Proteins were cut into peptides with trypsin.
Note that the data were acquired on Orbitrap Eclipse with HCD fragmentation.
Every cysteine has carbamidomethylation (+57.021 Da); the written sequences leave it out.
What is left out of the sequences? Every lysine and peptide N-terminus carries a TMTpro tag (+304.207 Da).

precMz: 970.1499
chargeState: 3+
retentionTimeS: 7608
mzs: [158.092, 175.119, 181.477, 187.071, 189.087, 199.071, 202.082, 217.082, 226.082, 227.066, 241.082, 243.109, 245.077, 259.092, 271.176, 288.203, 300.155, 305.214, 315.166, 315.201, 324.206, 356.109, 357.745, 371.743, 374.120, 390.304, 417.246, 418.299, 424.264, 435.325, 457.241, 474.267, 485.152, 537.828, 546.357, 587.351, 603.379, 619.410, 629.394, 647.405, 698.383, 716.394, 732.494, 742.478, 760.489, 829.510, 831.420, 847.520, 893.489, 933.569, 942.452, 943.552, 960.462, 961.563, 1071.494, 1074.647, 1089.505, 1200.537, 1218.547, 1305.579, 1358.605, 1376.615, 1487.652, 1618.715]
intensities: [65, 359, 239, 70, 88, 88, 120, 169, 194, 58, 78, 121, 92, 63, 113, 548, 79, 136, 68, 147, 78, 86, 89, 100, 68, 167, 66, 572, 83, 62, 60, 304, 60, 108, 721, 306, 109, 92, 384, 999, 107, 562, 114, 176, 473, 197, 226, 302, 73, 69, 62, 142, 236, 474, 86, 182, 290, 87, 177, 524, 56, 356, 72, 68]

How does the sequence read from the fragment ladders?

The neutral mass calculated from the precursor m/z 970.1499 and charge 3+ is 2907.428 Da.

y series, read from the C-terminus, starting from water plus a proton (19.018):
y1 175.119: +156.101 = R
y2 288.203: +113.084 = L/I
y3 417.246: +129.043 = E
y4 474.267: +57.021 = G
y5 587.351: +113.084 = L/I
y6 716.394: +129.043 = E
y7 831.420: +115.026 = D
y8 960.462: +129.042 = E
y9 1089.505: +129.043 = E
y10 1218.547: +129.042 = E
y11 1305.579: +87.032 = S
y12 1376.615: +71.036 = A
y14 1618.715: +242.100 = a mass that would fit N + Q
MH+ - last y ion: 1289.72 = an unassigned stretch

Here is the b series, read from the N-terminus and starting from a proton (1.007):
b1 418.299: +417.292 = L/I with the terminal +304.21
b2 546.357: +128.058 = Q
b3 647.405: +101.048 = T
b4 760.489: +113.084 = L/I
b5 847.520: +87.031 = S
b6 961.563: +114.043 = N
b7 1074.647: +113.084 = L/I

Given the precursor mass, the b ion at 1074.647 and the y ion at 1618.715 break bonds that are 216.08 apart: a mass that would fit D + T, or E + S

Putting the steps together: LQTLSNL<216.08><242.100>ASEEEDELGELR. This is not a full sequence. Leu and Ile weigh the same, so both are written L.

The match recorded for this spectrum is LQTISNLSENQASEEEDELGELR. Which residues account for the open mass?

SE weighs 216.075, for the gap of 216.08.
NQ weighs 242.102, for the gap of 242.100.
The peptide's calculated mass is 2907.427 Da.

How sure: firm, 99%
Marked peaks:
y1: 175.12
y2: 288.20
y3: 417.25
y4: 474.27
y5: 587.35
y6: 716.39
y7: 831.42
y8: 960.46
y9: 1089.51
y10: 1218.55
y11: 1305.58
y12: 1376.62
y14: 1618.72
b1: 418.30
b2: 546.36
b3: 647.41
b4: 760.49
b5: 847.52
b6: 961.56
b7: 1074.65
y1-NH3: 158.09
y2-NH3: 271.18
y4-NH3: 457.24
y6-H2O: 698.38
y8-H2O: 942.45
y9-H2O: 1071.49
y10-H2O: 1200.54
y12-H2O: 1358.61
y13-NH3: 1487.65
b3-H2O: 629.39
b4-H2O: 742.48
b5-H2O: 829.51
b6-H2O: 943.55
a1: 390.30
a3: 619.41
a4: 732.49
a6: 933.57
internal GE: 187.07
internal SE-CO: 189.09
internal SE-H2O: 199.07
internal SN: 202.08
internal SE: 217.08
internal ED-H2O: 227.07
internal EE-H2O: 241.08
internal NQ: 243.11
internal ED: 245.08
internal EE: 259.09
internal ELG: 300.16
internal ISN: 315.17
internal EED-H2O: 356.11
internal EED: 374.12
tag ion: 305.21